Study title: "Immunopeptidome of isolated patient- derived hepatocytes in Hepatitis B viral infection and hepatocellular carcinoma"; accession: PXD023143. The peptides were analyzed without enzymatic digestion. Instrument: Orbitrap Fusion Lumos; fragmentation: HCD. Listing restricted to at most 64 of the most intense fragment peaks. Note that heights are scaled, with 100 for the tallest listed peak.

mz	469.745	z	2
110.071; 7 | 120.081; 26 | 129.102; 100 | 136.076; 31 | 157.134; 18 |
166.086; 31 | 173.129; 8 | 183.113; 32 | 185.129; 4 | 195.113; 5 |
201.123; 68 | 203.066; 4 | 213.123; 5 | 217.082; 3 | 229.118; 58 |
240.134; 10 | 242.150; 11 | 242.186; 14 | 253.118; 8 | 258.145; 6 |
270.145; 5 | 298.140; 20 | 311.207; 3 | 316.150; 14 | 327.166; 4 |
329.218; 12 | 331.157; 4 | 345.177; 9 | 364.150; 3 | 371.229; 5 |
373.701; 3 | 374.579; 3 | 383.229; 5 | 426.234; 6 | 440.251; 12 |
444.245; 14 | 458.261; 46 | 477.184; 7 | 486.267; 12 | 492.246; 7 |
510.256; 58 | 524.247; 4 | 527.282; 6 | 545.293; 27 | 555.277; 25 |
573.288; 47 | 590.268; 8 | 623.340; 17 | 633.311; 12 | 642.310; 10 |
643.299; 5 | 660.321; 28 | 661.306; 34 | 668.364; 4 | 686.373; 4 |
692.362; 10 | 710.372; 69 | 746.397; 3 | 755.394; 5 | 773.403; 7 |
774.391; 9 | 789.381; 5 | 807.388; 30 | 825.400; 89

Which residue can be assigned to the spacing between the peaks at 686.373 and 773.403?
Delta = 87.030; match: serine (S) (residue mass 87.032).

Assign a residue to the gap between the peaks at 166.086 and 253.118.
A gap of 87.032 fits serine (S), residue mass 87.032.

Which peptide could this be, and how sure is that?
IDSLKESF (0.99)

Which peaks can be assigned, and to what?
825.400 → y7
710.372 → y6
201.123 → a2
510.256 → y4
229.118 → b2
458.261 → internal-SLKE
166.086 → y1
807.388 → y7-H2O
120.081 → imm F
298.140 → b3-H2O
623.340 → y5
444.245 → internal-DSLK
242.186 → internal-LK
316.150 → b3
329.218 → internal-SLK
240.134 → internal-KE-H2O
692.362 → y6-H2O
345.177 → internal-KES
253.118 → y2
773.403 → b7
492.246 → y4-H2O
258.145 → internal-KE
371.229 → internal-LKE
755.394 → b7-H2O
203.066 → internal-DS
686.373 → b6
327.166 → internal-KES-H2O
668.364 → b6-H2O
364.150 → y3-H2O
217.082 → internal-ES
311.207 → internal-SLK-H2O

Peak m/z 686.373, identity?
What appears at m/z 686.373 is b6, namely the first 6 residues (IDSLKE), charge 1+.

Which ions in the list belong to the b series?
b2, b3, b6 and b7.

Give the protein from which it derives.
Forkhead box protein J2 (FOXJ2, Q9P0K8), residues 418 to 425.

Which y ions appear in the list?
y1, y2, y4, y5, y6 and y7.